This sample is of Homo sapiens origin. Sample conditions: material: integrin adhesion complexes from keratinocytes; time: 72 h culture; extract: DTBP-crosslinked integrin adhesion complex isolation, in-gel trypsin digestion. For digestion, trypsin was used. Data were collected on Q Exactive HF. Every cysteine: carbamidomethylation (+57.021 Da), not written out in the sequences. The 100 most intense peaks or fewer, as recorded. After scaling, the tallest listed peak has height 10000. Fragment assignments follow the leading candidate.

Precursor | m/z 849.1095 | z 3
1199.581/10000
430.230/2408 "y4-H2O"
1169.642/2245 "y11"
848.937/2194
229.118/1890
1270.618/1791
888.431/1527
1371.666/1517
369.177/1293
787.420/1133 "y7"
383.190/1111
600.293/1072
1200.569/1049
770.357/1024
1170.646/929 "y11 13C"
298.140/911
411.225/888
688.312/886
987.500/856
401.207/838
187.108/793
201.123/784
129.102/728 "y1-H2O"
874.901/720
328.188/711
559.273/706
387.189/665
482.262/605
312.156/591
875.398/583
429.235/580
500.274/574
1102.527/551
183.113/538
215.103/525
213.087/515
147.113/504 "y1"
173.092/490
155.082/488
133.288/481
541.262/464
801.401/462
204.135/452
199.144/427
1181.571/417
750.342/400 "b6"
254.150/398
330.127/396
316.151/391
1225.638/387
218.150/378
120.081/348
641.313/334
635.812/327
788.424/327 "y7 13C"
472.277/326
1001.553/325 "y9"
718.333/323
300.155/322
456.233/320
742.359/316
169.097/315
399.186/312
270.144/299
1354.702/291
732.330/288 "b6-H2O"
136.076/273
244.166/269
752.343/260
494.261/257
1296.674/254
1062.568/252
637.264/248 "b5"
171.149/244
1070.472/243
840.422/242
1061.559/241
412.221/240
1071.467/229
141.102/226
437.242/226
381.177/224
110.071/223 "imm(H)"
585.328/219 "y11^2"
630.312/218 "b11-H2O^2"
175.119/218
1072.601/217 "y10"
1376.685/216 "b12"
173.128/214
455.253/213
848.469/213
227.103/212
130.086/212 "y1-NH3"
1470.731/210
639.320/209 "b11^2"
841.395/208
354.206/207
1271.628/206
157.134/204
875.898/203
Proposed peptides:
#1 [+42.0106]-AHEEQLKEAQAVPATLPELEATK: 0.35
Measured neutral mass: 2544.307 Da